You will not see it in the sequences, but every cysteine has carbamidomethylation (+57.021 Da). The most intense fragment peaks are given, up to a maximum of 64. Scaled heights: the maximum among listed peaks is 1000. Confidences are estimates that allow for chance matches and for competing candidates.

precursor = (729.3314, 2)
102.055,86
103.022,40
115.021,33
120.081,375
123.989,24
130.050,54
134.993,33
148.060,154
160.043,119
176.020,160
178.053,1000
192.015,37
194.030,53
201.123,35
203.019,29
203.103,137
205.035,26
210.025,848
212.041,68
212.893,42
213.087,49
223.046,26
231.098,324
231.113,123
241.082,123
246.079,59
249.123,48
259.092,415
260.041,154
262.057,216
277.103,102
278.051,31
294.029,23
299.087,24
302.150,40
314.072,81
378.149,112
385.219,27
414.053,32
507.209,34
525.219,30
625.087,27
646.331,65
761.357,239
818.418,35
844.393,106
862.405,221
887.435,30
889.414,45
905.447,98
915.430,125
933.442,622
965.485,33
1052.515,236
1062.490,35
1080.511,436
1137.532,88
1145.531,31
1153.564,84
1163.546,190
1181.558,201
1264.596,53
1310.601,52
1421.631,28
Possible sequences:
1. DIRNFDTAFTEE (confident, 99%)
PTMs: none | Calculated monoisotopic mass: 1456.6470 Da | Bond coverage: 8 of 11 | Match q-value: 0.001 | Source protein: Serine/threonine-protein kinase Sgk3 (SGK3, Q96BR1) | Measured neutral mass: 1456.648 Da
Annotated peaks: 148.060 [y(1) +E], 277.103 [y(2) +E], 378.149 [y(3) +T], 525.219 [y(4) +F], 385.219 [b(3) +DIR], 646.331 [b(5) +NF], 761.357 [b(6) +D], 862.405 [b(7) +T], 933.442 [b(8) +A], 1080.511 [b(9) +F], 1181.558 [b(10) +T], 1310.601 [b(11) +E], 130.050 [y(1)-H2O], 259.092 [y(2)-H2O], 507.209 [y(4)-H2O], 844.393 [b(7)-H2O], 915.430 [b(8)-H2O], 1062.490 [b(9)-H2O], 1163.546 [b(10)-H2O], 201.123 [a(2)], 905.447 [a(8)], 1052.515 [a(9)], 1153.564 [a(10)], 203.103 [internal-TE-CO], 213.087 [internal-TE-H2O], 231.098 [internal-TE], 231.113 [internal-FT-H2O], 249.123 [internal-FT], 102.055 [E immonium], 120.081 [F immonium]

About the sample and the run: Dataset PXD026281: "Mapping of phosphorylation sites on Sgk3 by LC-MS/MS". Sample species: Homo sapiens. Affinity- and ion-exchange-purified Sgk3 was reduced, alkylated with iodoacetamide, digested with GluC in urea/ammonium bicarbonate, and desalted on C18 stagetips. Nano-LC on a C18 column with a 60 min gradient, then data-dependent HCD on a Q Exactive HF or HF-X. The sample: strain: Sf9 insect cells (expression host); material: purified recombinant Sgk3 protein; extract: GluC digest. Protein digestion was performed with Glu-C. Peaks come from MaxQuant's processed lists, in which most multiply charged fragments are given as 1+.